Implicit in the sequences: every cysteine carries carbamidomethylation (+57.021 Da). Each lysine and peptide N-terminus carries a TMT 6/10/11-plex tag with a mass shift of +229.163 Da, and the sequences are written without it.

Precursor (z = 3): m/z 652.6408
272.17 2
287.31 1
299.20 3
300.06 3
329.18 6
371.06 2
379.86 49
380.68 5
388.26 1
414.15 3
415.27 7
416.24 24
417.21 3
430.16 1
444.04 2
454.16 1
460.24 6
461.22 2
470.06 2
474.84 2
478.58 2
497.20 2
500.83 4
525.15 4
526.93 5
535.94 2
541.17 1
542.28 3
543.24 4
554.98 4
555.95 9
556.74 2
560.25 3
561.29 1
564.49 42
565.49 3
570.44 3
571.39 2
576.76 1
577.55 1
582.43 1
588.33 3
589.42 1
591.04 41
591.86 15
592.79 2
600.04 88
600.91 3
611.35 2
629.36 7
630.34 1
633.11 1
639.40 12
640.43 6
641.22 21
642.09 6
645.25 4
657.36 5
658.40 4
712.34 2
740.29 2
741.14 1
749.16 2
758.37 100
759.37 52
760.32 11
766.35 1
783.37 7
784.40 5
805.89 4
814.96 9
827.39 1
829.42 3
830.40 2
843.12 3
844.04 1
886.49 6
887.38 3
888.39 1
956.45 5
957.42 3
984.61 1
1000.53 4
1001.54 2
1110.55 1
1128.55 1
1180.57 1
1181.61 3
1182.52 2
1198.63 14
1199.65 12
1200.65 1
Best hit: GEPGSP[+15.9949]GENGAP[+15.9949]GQMGPR (prob. 0.70)
Precursor neutral mass: 1954.901 Da
Ions assigned: 272.17 is y2 +PR | 329.18 is y3 +G | 460.24 is y4 +M | 588.33 is y5 +Q | 645.25 is y6 +G | 758.37 is y7 +P[+15.9949] | 379.86 is y7(2+) | 829.42 is y8 +A | 415.27 is y8(2+) | 886.49 is y9 +G | 1000.53 is y10 +N | 500.83 is y10(2+) | 416.24 is b2 +GE | 657.36 is b5 +PGS | 956.45 is b8 +P[+15.9949]GE | 535.94 is b9(2+) +N | 564.49 is b10(2+) +G | 1198.63 is b11 +A | 600.04 is b11(2+) | 641.22 is y13-H2O(2+) | 639.40 is b5-H2O | 591.04 is b11-H2O(2+) | 542.28 is a4 | 629.36 is a5 | 417.21 is b2 iso1 | 461.22 is y4 iso1 | 589.42 is y5 iso1 | 640.43 is b5-H2O iso1 | 759.37 is y7 iso1 | 887.38 is y9 iso1 | 957.42 is b8 iso1 | 1001.54 is y10 iso1 | 1199.65 is b11 iso1

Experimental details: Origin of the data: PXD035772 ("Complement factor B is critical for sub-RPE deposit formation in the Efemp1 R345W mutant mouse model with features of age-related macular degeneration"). The biological source of the sample is Mus musculus. Digestion was done with trypsin. The mass spectrometer used was Orbitrap Fusion Lumos, with CID as the fragmentation method. MS2 resolution: low (0.5 m/z tolerance).